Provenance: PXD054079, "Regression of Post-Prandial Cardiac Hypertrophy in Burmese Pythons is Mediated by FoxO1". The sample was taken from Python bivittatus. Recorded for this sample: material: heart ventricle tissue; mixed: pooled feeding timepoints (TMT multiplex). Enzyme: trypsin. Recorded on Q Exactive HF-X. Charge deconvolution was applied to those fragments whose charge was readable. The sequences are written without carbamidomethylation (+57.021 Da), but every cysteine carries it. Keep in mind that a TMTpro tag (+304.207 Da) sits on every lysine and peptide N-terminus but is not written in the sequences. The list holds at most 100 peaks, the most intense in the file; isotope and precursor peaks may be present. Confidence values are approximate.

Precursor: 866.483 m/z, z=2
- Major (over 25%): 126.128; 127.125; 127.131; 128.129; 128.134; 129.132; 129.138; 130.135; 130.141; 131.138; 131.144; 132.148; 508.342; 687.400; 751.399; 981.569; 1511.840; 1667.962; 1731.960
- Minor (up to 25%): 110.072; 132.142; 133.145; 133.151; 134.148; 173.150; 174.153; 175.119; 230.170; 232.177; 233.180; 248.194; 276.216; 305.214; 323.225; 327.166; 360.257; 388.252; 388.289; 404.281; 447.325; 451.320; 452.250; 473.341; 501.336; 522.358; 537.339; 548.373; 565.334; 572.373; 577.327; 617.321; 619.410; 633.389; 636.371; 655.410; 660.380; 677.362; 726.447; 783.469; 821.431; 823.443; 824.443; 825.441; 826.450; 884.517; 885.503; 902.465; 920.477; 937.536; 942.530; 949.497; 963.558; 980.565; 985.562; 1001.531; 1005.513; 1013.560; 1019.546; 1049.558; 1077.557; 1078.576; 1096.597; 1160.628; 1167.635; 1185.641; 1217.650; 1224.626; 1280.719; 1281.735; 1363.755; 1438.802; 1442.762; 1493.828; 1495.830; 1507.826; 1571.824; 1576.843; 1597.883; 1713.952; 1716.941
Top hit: M[Oxidation]LADPTGAFGK
Posterior probability: 99%
Chemical formula: C65[13C]14H128N14[15N]4O22S; Theoretical neutral mass: 1730.9522 Da; Bond coverage: 10 of 10; Organism: Python bivittatus; Neutral mass: 1730.951 Da
Peak annotations: reporter at 126.13, reporter at 127.13, reporter at 127.13, reporter at 128.13, reporter at 128.13, reporter at 129.13, reporter at 129.14, reporter at 130.14, reporter at 130.14, reporter at 131.14, reporter at 131.14, reporter at 132.14, reporter at 132.15, reporter at 133.15, reporter at 133.15, reporter at 134.15, tag ion at 305.21, int(PTGA) at 327.17, y1+ at 451.32, b1+ at 452.25, b2-CH4SO+ at 501.34, y2+ at 508.34, a2+ at 537.34, b2+ at 565.33, b3-CH4SO+ at 572.37, b3+ at 636.37, y3+ at 655.41, b4-CH4SO+ at 687.40, y4+ at 726.45, b4+ at 751.40, y5+ at 783.47, y6+ at 884.52, b6-CH4SO+ at 885.50, b6+ at 949.50, y7-H2O+ at 963.56, y7+ at 981.57, b8-CH4SO+ at 1013.56, a8+ at 1049.56, b8+ at 1077.56, y8-H2O+ at 1078.58, y8+ at 1096.60, b9-CH4SO+ at 1160.63, y9+ at 1167.64, b10-CH4SO+ at 1217.65, b9+ at 1224.63, y10+ at 1280.72, precursor+ at 1731.96